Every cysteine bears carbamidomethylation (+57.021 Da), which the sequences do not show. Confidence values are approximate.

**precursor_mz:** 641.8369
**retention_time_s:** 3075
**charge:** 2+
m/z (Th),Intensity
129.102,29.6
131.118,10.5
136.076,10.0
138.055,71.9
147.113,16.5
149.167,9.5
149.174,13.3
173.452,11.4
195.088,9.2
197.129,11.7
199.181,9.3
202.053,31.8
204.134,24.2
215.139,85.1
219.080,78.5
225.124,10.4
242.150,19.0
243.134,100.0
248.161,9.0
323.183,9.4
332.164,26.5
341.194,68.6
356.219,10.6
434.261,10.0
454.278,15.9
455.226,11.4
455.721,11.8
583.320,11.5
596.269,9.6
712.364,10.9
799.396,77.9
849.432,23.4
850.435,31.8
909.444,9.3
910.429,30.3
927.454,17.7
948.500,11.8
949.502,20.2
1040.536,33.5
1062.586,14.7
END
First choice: LELQSEEIHGK
P(correct): 99%
Formula: C55H91N15O20; Theoretical neutral mass: 1281.6565 Da; Precursor mass error: +2.2 ppm; Intensity explained: 60%; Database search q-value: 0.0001; Neutral mass: 1281.659 Da
Fragment annotation: 129.10 (y1-H2O+); 147.11 (y1+); 195.09 (int. HG); 204.13 (y2+); 215.14 (a2+); 225.12 (b2-H2O+); 242.15 (int. LQ); 243.13 (b2+); 323.18 (y3-H2O+); 341.19 (y3+); 356.22 (b3+); 454.28 (y4+); 455.23 (y8-H2O++); 455.72 (y8-NH3++); 583.32 (y5+); 712.36 (y6+); 799.40 (y7+); 909.44 (y8-H2O+); 910.43 (y8-NH3+); 927.45 (y8+); 1040.54 (y9+)
Probably co-isolated: AM[Oxidation]IVGGTEASVTK, 2+, precursor 640.33. Ions: 219.08 (b2+); 248.16 (y2+); 332.16 (b3+); 434.26 (y4+); 849.43 (y9+); 948.50 (y10+)

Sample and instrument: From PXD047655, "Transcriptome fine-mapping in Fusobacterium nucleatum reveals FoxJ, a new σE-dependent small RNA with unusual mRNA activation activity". Organism of origin: Fusobacterium nucleatum subsp. nucleatum ATCC 23726. Recorded for this sample: strain: ATCC 23726; material: cells; genome: NZ_CP028109.1. Digestion was done with trypsin. Recorded with HCD fragmentation (instrument: Orbitrap Fusion).